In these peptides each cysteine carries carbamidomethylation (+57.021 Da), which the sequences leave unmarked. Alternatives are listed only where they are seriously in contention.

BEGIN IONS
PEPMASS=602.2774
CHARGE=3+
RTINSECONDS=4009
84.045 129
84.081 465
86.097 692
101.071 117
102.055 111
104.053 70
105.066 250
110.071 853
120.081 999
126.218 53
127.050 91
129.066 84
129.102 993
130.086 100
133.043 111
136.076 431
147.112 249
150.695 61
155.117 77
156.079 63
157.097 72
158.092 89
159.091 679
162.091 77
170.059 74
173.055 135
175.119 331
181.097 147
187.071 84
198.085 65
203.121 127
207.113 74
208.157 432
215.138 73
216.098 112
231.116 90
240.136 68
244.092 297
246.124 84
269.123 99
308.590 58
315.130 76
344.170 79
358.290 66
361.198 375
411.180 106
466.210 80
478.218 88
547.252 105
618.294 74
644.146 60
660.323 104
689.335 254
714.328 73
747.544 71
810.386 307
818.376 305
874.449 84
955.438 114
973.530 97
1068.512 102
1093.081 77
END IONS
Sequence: GDAAVYCLHEAAGEWR - 99%
Monoisotopic mass: 1803.7999 Da; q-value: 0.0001; Source protein: BTB domain-containing protein (KBTBD11, A0ABI7VX12); Measured neutral mass: 1803.810 Da; Residues the ladder does not order: G1-D2, V5-C7, A12-E14
Peak identities: 84.045 is imm(E-H2O), 86.097 is imm(L/I), 101.071 is int AG-CO, 102.055 is imm(E), 110.071 is imm(H), 129.066 is int AG, 133.043 is imm(C(cam)), 136.076 is imm(Y), 158.092 is y1-NH3, 159.091 is imm(W), 173.055 is b2, 175.119 is y1, 187.071 is int DA, 216.098 is a3, 244.092 is b3, 315.130 is b4, 344.170 is y2-NH3, 361.198 is y2, 411.180 is int CLH, 478.218 is y8++, 618.294 is y5, 689.335 is y6, 818.376 is y7, 955.438 is y8, 1068.512 is y9

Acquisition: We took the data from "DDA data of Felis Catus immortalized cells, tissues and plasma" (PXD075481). The biological source of the sample is Felis catus. Conditions of this sample: material: brain tissue; health: healthy. Protein cleavage by trypsin. Mass spectrometer Q Exactive HF, fragmentation HCD.